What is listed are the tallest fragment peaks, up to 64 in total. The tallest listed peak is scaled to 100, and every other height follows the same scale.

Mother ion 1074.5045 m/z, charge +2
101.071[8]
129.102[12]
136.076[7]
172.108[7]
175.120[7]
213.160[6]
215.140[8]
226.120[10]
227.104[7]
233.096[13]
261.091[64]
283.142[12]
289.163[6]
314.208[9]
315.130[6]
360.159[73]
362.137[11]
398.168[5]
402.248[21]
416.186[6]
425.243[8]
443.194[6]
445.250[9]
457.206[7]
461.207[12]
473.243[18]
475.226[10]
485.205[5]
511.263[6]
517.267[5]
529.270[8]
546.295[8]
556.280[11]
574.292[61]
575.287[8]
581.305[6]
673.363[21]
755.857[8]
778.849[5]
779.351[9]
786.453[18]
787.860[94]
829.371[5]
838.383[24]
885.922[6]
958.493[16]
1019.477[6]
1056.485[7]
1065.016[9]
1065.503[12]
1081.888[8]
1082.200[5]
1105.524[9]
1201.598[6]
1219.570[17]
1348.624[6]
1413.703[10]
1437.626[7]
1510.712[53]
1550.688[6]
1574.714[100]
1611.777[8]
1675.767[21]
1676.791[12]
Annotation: b14 (1574.71), y14++ (787.86), b3 (360.16), b2 (261.09), b5 (574.29), y14-CH4SO (1510.71), y15++ (838.38), y6 (673.36), y15 (1675.77), y3 (402.25), y7 (786.45), b4 (473.24), y11 (1219.57), y9 (958.49), a2 (233.10), parent-H2O++ (1065.50), b5-H2O (556.28), a4 (445.25), internal VLT (314.21), y14-NH3++ (779.35), y10 (1105.52), a5 (546.30), internal LT (215.14), y14-CH4SO++ (755.86), internal PE (227.10), y1 (175.12), internal VL (213.16), y12 (1348.62), y2 (289.16), y16-H2O++ (885.92), y14-H2O++ (778.85), y15-H2O++ (829.37), y4 (517.27)
ID: MEVLTPEENM[Oxidation]GDIVGDLNR 99%
PTMs: oxidation on M10
Error: +3.2 ppm
Share of listed intensity explained: 75%
Bond coverage: 15 of 18
From protein: Elongation factor G (fusA, F0REZ0)
Residues: 622-640

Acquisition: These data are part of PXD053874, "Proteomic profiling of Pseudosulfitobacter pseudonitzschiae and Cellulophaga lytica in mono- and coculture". Organisms in this study: Cellulophaga lytica and Pseudosulfitobacter pseudonitzschiae. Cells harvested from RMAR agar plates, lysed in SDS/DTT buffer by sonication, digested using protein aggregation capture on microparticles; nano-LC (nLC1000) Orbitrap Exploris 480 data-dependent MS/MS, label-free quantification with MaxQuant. Conditions of this sample: material: cells from agar colonies; medium: RMAR agar (1.2% agar). Digestion protease: trypsin. Fragment spectra were generated by HCD and measured on Orbitrap Exploris 480.